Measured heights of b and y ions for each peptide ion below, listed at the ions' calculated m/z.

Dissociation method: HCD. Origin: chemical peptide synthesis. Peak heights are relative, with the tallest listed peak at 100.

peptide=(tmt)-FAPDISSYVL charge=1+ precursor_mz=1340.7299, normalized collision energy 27
> 377.24;25% "b1"
> 448.28;77% "b2"
> 545.33;2% "b3"
> 660.36;83% "b4"
> 773.44;56% "b5"
> 860.47;37% "b6"
> 893.46;22% "y8"
> 947.50;30% "b7"
> 964.50;16% "y9"
> 1110.57;63% "b8"
> 1209.64;100% "b9"

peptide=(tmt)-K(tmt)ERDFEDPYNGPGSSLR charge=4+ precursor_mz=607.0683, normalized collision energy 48
> 175.12;91% "y1"
> 288.20;15% "y2"
> 291.53;5% "b3 3+"
> 294.22;10% "b1 2+"
> 308.67;15% "y6 2+"
> 329.87;48% "b4 3+"
> 358.74;12% "b2 2+"
> 375.24;17% "y3"
> 378.89;7% "b5 3+"
> 394.21;2% "y8 2+"
> 421.91;29% "b6 3+"
> 436.79;10% "b3 2+"
> 460.25;96% "b7 3+"
> 462.27;29% "y4"
> 492.60;8% "b8 3+"
> 494.30;30% "b4 2+"
> 519.29;100% "y5"
> 567.84;11% "b5 2+"
> 587.43;6% "b1"
> 616.34;43% "y6"
> 632.36;35% "b6 2+"
> 673.36;52% "y7"
> 689.87;77% "b7 2+"
> 716.47;4% "b2"
> 738.40;4% "b8 2+"
> 787.41;26% "y8"
> 950.47;3% "y9"
> 1047.52;4% "y10"

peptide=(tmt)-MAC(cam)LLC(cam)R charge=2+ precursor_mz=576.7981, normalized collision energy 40
> 175.12;100% "y1"
> 335.15;8% "y2"
> 361.21;18% "b1"
> 432.25;23% "b2"
> 448.23;5% "y3"
> 561.32;6% "y4"
> 592.28;72% "b3"
> 705.36;54% "b4"
> 721.35;8% "y5"
> 792.39;21% "y6"
> 818.45;19% "b5"

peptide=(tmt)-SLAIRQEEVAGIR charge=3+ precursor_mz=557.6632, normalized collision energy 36
> 175.12;63% "y1"
> 288.20;3% "y2"
> 317.20;7% "b1"
> 345.22;9% "y3"
> 385.76;25% "b5 2+"
> 416.26;20% "y4"
> 430.29;15% "b2"
> 449.79;4% "b6 2+"
> 501.32;57% "b3"
> 514.31;18% "b7 2+"
> 515.33;29% "y5"
> 529.29;3% "y9 2+"
> 578.83;41% "b8 2+"
> 585.83;3% "y10 2+"
> 614.41;23% "b4"
> 621.35;6% "y11 2+"
> 628.36;28% "b9 2+"
> 644.37;28% "y6"
> 663.88;28% "b10 2+"
> 677.89;10% "y12 2+"
> 692.39;100% "b11 2+"
> 748.94;26% "b12 2+"
> 770.51;2% "b5"
> 773.42;23% "y7"
> 901.47;27% "y8"
> 1156.65;2% "b8"
> 1383.78;8% "b11"

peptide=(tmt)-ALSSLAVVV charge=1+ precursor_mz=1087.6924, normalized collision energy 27
> 301.21;5% "b1"
> 414.29;10% "b2"
> 501.32;9% "b3"
> 588.36;13% "b4"
> 701.44;32% "b5"
> 772.48;65% "b6"
> 871.55;100% "b7"
> 970.61;90% "b8"

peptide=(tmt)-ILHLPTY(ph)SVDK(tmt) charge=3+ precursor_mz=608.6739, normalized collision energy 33
> 297.20;12% "b3 2+"
> 343.25;5% "b1"
> 353.74;4% "b4 2+"
> 376.28;18% "y1"
> 402.27;1% "b5 2+"
> 452.79;4% "b6 2+"
> 456.34;12% "b2"
> 491.30;22% "y2"
> 511.24;4% "y6 2+"
> 559.77;100% "y7 2+"
> 574.31;5% "b7 2+"
> 590.37;7% "y3"
> 593.40;42% "b3"
> 616.31;9% "y8 2+"
> 617.83;4% "b8 2+"
> 667.36;1% "b9 2+"
> 677.40;13% "y4"
> 706.48;37% "b4"
> 724.87;1% "b10 2+"
> 920.43;7% "y5"
> 1021.48;5% "y6"
> 1118.53;6% "y7"

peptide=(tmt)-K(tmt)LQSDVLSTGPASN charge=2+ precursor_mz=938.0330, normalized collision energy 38
> 133.06;9% "y1"
> 220.09;30% "y2"
> 291.13;6% "y3"
> 388.18;45% "y4"
> 445.20;24% "y5"
> 546.25;3% "y6"
> 587.43;52% "b1"
> 621.89;91% "b7 2+"
> 665.41;39% "b8 2+"
> 700.51;21% "b2"
> 715.93;6% "b9 2+"
> 744.45;30% "b10 2+"
> 828.57;18% "b3"
> 915.60;9% "b4"
> 1030.63;100% "b5"
> 1129.70;36% "b6"
> 1242.78;27% "b7"
> 1329.81;12% "b8"
> 1487.88;6% "b10"

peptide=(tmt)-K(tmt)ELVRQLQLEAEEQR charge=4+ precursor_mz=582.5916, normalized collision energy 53
> 175.12;100% "y1"
> 294.22;11% "b1 2+"
> 303.18;66% "y2"
> 358.74;80% "b2 2+"
> 362.25;11% "b5 3+"
> 404.93;5% "b6 3+"
> 415.28;54% "b3 2+"
> 432.22;17% "y3"
> 442.63;3% "b7 3+"
> 464.82;26% "b4 2+"
> 485.31;11% "b8 3+"
> 523.01;2% "b9 3+"
> 542.87;21% "b5 2+"
> 561.26;6% "y4"
> 566.02;1% "b10 3+"
> 587.43;6% "b1"
> 606.90;3% "b6 2+"
> 632.30;17% "y5"
> 663.44;5% "b7 2+"
> 716.47;8% "b2"
> 727.47;8% "b8 2+"
> 761.34;8% "y6"
> 829.55;4% "b3"
> 848.53;2% "b10 2+"
> 874.43;6% "y7"
> 928.62;3% "b4"
> 1002.49;2% "y8"

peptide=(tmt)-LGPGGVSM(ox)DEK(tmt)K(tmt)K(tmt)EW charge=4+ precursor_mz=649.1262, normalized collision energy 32
> 205.10;2% "y1"
> 343.25;18% "b1"
> 400.28;10% "b2"
> 469.31;21% "y5 3+"
> 512.32;100% "y6 3+"
> 524.83;5% "y4 2+"
> 550.67;7% "y7 3+"
> 554.35;4% "b4"
> 599.68;2% "y8 3+"
> 611.37;14% "b5"
> 628.69;9% "y9 3+"
> 635.04;3% "b12 3+"
> 661.71;2% "y10 3+"
> 680.72;3% "y11 3+"
> 691.40;2% "y3"
> 703.46;2% "y5 2+"
> 710.44;6% "b6"
> 732.08;7% "y13 3+"
> 751.08;19% "y14 3+"
> 767.98;3% "y6 2+"
> 797.47;3% "b7"
> 825.50;2% "y7 2+"
> 899.01;2% "y8 2+"
> 942.53;4% "y9 2+"
> 1059.53;6% "b9"

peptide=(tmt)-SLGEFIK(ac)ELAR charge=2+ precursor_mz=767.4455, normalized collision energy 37
> 175.12;100% "y1"
> 246.16;14% "y2"
> 317.20;84% "b1"
> 359.24;56% "y3"
> 430.29;29% "b2"
> 487.31;15% "b3"
> 488.28;11% "y4"
> 523.81;17% "b7 2+"
> 616.35;47% "b4"
> 658.39;14% "y5"
> 763.42;60% "b5"
> 771.47;11% "y6"
> 876.50;45% "b6"
> 918.54;25% "y7"
> 1046.61;21% "b7"
> 1047.58;7% "y8"
> 1104.60;38% "y9"
> 1175.65;29% "b8"
> 1217.69;26% "y10"
> 1288.73;6% "b9"
> 1359.77;6% "b10"

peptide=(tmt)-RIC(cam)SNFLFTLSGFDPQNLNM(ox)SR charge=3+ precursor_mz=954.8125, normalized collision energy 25
> 175.12;3% "y1"
> 262.15;4% "y2"
> 488.24;24% "y8 2+"
> 504.27;3% "b6 2+"
> 523.23;10% "y4"
> 545.75;8% "y9 2+"
> 560.81;16% "b7 2+"
> 634.34;21% "b8 2+"
> 636.31;4% "y5"
> 684.87;35% "b9 2+"
> 691.31;6% "y12 2+"
> 741.41;40% "b10 2+"
> 750.36;6% "y6"
> 784.93;44% "b11 2+"
> 813.44;16% "b12 2+"
> 871.91;4% "y15 2+"
> 886.97;22% "b13 2+"
> 944.48;100% "b14 2+"
> 975.47;62% "y8"
> 1007.53;4% "b6"
> 1057.04;4% "b16 2+"
> 1090.49;19% "y9"
> 1114.06;4% "b17 2+"
> 1120.61;9% "b7"
> 1170.60;11% "b18 2+"
> 1227.63;3% "b19 2+"
> 1237.56;10% "y10"
> 1267.68;5% "b8"
> 1294.58;15% "y11"
> 1368.73;3% "b9"
> 1381.62;23% "y12"
> 1481.81;4% "b10"
> 1494.70;3% "y13"